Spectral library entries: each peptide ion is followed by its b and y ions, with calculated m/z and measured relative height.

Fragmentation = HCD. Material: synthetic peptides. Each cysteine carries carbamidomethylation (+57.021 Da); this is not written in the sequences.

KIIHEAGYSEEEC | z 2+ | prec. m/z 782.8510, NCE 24
179.048(71) = y1
242.186(3) = b2
308.091(34) = y2
355.270(14) = b3
437.134(12) = y3
456.751(1) = b8²⁺
492.329(16) = b4
500.267(2) = b9²⁺
564.788(9) = b10²⁺
566.176(5) = y4
621.372(14) = b5
629.309(34) = b11²⁺
653.208(15) = y5
692.409(16) = b6
693.830(100) = b12²⁺
718.804(1) = y12²⁺
749.430(7) = b7
816.272(3) = y6
873.293(7) = y7
912.494(26) = b8
944.330(7) = y8
999.526(10) = b9
1073.373(4) = y9
1128.568(18) = b10
1210.432(11) = y10
1257.611(31) = b11
1323.516(4) = y11
1386.654(30) = b12
1436.600(2) = y12

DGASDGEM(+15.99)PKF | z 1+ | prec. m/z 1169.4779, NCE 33
173.056(4) = b2
244.093(8) = b3
294.181(26) = y2
331.125(6) = b4
391.234(100) = y3
446.152(8) = b5
503.173(6) = b6
538.269(22) = y4
632.216(29) = b7
667.312(4) = y5
724.333(30) = y6
779.251(13) = b8
839.360(4) = y7
926.392(6) = y8
1054.451(10) = y10

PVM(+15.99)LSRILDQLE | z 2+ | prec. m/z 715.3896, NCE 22
148.060(10) = y1
197.128(11) = b2
261.145(19) = y2
344.164(10) = b3
389.203(9) = y3
457.248(6) = b4
504.230(8) = y4
521.292(8) = b9²⁺
544.280(2) = b5
585.321(69) = b10²⁺
617.314(7) = y5
617.329(7) = y10²⁺
641.863(100) = b11²⁺
700.381(7) = b6
730.398(2) = y6
813.465(6) = b7
886.499(2) = y7
926.549(17) = b8
973.531(7) = y8
1041.576(12) = b9
1086.615(5) = y9
1169.635(16) = b10
1233.651(12) = y10
1282.719(3) = b11

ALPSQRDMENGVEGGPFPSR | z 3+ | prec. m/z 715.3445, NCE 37
175.119(23) = y1
185.128(19) = b2
262.151(5) = y2
282.181(5) = b3
302.166(8) = y5²⁺
359.204(46) = y3
506.272(10) = y4
603.325(33) = y5
660.346(15) = y6
717.368(100) = y7
768.400(5) = b7
846.410(90) = y8
931.926(8) = y17²⁺
945.479(6) = y9
980.453(88) = y18²⁺
1002.500(12) = y10
1199.547(16) = b11
1376.626(7) = y13

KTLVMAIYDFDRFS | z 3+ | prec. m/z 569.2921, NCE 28
106.050(6) = y1
253.118(4) = y2
287.175(1) = b5²⁺
322.694(9) = b6²⁺
336.161(8) = y5²⁺
343.234(2) = b3
379.236(2) = b7²⁺
393.674(2) = y6²⁺
409.219(10) = y3
442.302(12) = b4
475.206(20) = y7²⁺
524.246(34) = y4
531.748(2) = y8²⁺
573.343(20) = b5
644.380(98) = b6
671.315(68) = y5
727.379(10) = b12²⁺
757.464(88) = b7
786.342(100) = y6
800.913(4) = b13²⁺
920.527(5) = b8
949.405(79) = y7
1035.554(9) = b9
1062.489(3) = y8

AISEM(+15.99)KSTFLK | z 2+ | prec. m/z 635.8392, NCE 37
147.113(100) = y1
185.128(93) = b2
260.197(46) = y2
272.160(19) = b3
401.203(9) = b4
407.265(21) = y3
435.741(16) = y7²⁺
500.263(3) = y8²⁺
508.313(26) = y4
543.779(35) = y9²⁺
548.238(4) = b5
595.345(76) = y5
600.321(7) = y10²⁺
676.333(8) = b6
723.440(41) = y6
763.365(19) = b7
864.413(6) = b8
870.475(21) = y7
999.518(9) = y8
1086.550(47) = y9

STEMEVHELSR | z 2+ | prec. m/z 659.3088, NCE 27
175.119(22) = y1
189.087(21) = b2
262.151(14) = y2
318.130(42) = b3
321.172(7) = y5²⁺
370.706(7) = y6²⁺
375.235(18) = y3
435.227(7) = y7²⁺
449.170(10) = b4
500.748(41) = y8²⁺
504.278(39) = y4
565.269(54) = y9²⁺
578.213(23) = b5
615.793(26) = y10²⁺
641.337(100) = y5
740.405(57) = y6
814.340(13) = b7
869.448(62) = y7
943.383(8) = b8
1000.488(53) = y8
1056.467(7) = b9
1129.531(36) = y9
1143.499(4) = b10

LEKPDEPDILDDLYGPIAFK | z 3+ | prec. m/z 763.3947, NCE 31
147.113(16) = y1
243.134(14) = b2
288.181(5) = y5²⁺
294.181(27) = y2
365.218(38) = y3
371.229(6) = b3
398.224(4) = y7²⁺
405.206(2) = b7²⁺
454.766(1) = y8²⁺
468.282(1) = b4
478.302(3) = y4
575.355(30) = y5
583.309(7) = b5
632.377(97) = y6
690.830(10) = b12²⁺
712.351(18) = b6
747.372(1) = b13²⁺
795.440(100) = y7
908.524(15) = y8
910.951(15) = y16²⁺
924.431(5) = b8
1023.551(13) = y9
1088.046(3) = y19²⁺
1138.578(10) = y10
1150.599(2) = b10
1265.626(2) = b11
1380.653(22) = b12
1493.737(5) = b13

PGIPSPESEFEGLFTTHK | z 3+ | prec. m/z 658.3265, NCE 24
147.113(5) = y1
155.081(29) = b2
268.166(31) = b3
385.219(2) = y3
402.224(4) = y7²⁺
452.250(5) = b5
486.267(4) = y4
540.280(6) = y9²⁺
633.336(9) = y5
648.317(4) = y11²⁺
678.346(5) = b7
746.420(4) = y6
761.365(18) = y13²⁺
803.441(11) = y7
804.881(4) = y14²⁺
853.407(100) = y15²⁺
894.420(8) = b9
909.949(4) = y16²⁺
932.484(4) = y8
938.460(7) = y17²⁺
1041.489(4) = b10
1079.552(4) = y9
1227.553(3) = b12

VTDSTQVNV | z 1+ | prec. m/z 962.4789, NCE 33
201.123(59) = b2
316.150(57) = b3
403.182(36) = b4
632.289(100) = b6
731.357(34) = b7

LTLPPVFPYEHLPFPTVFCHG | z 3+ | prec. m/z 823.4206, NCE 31
213.098(30) = y2
215.139(35) = b2
373.129(17) = y3
409.187(22) = y7²⁺
520.197(26) = y4
531.247(19) = y9²⁺
619.266(6) = y5
817.366(82) = y7
850.898(15) = y14²⁺
924.432(13) = y15²⁺
964.435(7) = y8
1022.493(18) = y17²⁺
1061.487(100) = y9
1071.019(26) = y18²⁺
1128.582(7) = b19²⁺
1174.571(7) = y10

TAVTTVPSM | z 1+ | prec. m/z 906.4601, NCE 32
173.092(31) = b2
237.090(14) = y2
272.160(69) = b3
334.143(100) = y3
373.208(28) = b4
433.212(14) = y4
474.256(27) = b5
573.324(10) = b6

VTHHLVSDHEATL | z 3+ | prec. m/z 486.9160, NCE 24
132.102(69) = y1
201.123(17) = b2
233.150(45) = y2
294.666(12) = b5²⁺
338.182(6) = b3
344.200(27) = b6²⁺
433.229(2) = y4
436.211(2) = y8²⁺
445.230(2) = b8²⁺
475.241(19) = b4
513.759(21) = b9²⁺
561.283(6) = y10²⁺
570.288(2) = y5
578.281(42) = b10²⁺
588.325(20) = b5
613.799(99) = b11²⁺
629.812(43) = y11²⁺
664.323(100) = b12²⁺
680.336(45) = y12²⁺
685.315(3) = y6
687.394(5) = b6
772.347(24) = y7
871.416(7) = y8
889.453(5) = b8
984.500(3) = y9
1121.559(3) = y10